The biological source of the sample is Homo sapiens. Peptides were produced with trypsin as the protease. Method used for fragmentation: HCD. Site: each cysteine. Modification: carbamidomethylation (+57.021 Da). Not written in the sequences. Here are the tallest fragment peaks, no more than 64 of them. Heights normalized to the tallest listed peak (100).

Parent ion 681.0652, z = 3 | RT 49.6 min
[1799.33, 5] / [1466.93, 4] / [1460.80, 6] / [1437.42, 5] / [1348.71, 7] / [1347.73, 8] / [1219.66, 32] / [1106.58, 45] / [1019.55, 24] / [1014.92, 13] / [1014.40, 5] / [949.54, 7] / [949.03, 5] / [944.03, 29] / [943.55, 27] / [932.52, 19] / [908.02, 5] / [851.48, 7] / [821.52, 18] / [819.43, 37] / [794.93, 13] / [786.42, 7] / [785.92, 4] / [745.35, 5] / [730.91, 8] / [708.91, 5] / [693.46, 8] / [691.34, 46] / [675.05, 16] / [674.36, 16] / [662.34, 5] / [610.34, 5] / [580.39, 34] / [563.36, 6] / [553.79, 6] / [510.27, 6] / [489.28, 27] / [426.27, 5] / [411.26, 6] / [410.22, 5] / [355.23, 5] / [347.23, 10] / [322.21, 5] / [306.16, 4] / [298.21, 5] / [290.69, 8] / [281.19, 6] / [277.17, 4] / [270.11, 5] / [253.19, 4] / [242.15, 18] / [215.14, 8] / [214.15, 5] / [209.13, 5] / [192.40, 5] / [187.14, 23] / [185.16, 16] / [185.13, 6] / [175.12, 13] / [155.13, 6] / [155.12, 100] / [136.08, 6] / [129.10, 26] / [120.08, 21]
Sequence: (ac)-LALIQLQISSIKSDNVTR, probability 0.90
PTMs: acetylation on the N-terminus; Monoisotopic mass: 2040.1579 Da; Precursor error: +7.8 ppm; Explained intensity: 52%; Bond coverage: 14 of 17; Protein: Omega-amidase NIT2 (NIT2, Q9NQR4); Organism: Homo sapiens; Neutral mass: 2040.174 Da; Residues the ladder does not order: S13-D14, N15-T17
Peak labels:
ion	m/z
y1	175.12
int AL	185.13
b2-H2O	209.13
int IQ-CO	214.15
int IQ	242.15
int ALI	298.21
b3-H2O	322.21
int LIQ	355.23
y7++	410.22
int ALIQ	426.27
y4	489.28
y9++	510.27
y10++	553.79
b5-H2O	563.36
y11++	610.34
y12++	674.36
prec-H2O+++	675.05
y6	691.34
y13++	730.91
y14-H2O++	785.92
y14-NH3++	786.42
y14++	794.93
y7	819.43
y15++	851.48
y16++	908.02
y8	932.52
y17++	943.55
y9	1019.55
y10	1106.58
y11	1219.66
y12	1347.73
y13	1460.80